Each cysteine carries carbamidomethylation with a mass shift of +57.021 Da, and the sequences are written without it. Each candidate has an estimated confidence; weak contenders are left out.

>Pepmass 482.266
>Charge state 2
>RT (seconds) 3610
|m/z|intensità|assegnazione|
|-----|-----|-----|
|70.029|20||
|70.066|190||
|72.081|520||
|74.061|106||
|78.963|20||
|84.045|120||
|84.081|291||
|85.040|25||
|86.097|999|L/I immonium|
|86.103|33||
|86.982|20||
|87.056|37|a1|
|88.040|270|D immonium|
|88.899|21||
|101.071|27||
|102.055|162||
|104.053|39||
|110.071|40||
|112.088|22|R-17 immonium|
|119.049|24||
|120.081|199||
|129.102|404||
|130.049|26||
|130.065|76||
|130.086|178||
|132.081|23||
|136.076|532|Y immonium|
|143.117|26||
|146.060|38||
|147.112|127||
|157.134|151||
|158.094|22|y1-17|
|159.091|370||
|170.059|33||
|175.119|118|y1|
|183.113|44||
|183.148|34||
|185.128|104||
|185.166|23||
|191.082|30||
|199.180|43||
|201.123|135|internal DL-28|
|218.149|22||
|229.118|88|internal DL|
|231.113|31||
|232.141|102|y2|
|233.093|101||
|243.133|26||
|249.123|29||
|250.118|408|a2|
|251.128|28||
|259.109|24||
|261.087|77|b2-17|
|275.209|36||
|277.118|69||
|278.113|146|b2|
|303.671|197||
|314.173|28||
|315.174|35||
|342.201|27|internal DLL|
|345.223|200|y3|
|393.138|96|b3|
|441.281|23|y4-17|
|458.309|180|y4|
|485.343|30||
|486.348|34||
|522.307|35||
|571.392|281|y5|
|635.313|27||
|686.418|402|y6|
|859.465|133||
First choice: NYDLLIGR
Conf.: 0.99
Molecular formula: C43H70N12O13
Matched intensity: 48%
Bonds covered: 6 of 7
Source protein: LTA synthase family protein (IGS65_003970, A0AAX1K4I7)
Location: 31-38
Species: Streptococcus mutans
Residues whose order the peaks leave open: N1-Y2

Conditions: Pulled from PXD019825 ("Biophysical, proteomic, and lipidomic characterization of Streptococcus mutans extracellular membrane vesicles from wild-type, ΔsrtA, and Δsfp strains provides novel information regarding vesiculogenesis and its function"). Origin (species): Streptococcus mutans serotype C. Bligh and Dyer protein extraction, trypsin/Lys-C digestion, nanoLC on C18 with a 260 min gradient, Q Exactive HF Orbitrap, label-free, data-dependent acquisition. The sample: material: cytoplasmic membrane; medium: Terleckyj defined medium; genotype: wild type. Protein cleavage by trypsin. Mass spectrometer used: Q Exactive HF.